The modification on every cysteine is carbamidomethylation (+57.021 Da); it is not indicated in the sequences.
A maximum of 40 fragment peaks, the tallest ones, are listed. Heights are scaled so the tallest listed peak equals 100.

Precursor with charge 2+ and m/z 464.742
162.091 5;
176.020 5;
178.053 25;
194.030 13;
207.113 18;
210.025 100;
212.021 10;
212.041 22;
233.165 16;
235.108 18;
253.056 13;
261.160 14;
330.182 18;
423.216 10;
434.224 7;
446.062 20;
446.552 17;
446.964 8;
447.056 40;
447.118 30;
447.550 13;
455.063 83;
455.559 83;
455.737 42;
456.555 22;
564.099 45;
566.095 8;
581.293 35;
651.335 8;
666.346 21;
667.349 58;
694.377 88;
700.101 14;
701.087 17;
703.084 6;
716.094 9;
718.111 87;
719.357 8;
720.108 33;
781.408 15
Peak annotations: 434.22 -> y4, 581.29 -> y5, 694.38 -> y6, 781.41 -> y7, 235.11 -> b2, 330.18 -> b3-H2O, 207.11 -> a2, 455.74 -> p-H2O++
Peptide: FSLFTGEK - 99%
PTMs: none | Elemental formula: C44H65N9O13 | Cleavages seen: 4 of 7 | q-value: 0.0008 | Observed mass: 927.469 Da | Order not shown by the fragments: T5-K8

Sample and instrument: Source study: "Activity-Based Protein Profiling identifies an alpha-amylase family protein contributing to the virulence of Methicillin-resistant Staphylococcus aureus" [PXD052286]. Biological source: Staphylococcus aureus. enzyme=trypsin. Recorded with CID fragmentation (instrument: LTQ Orbitrap).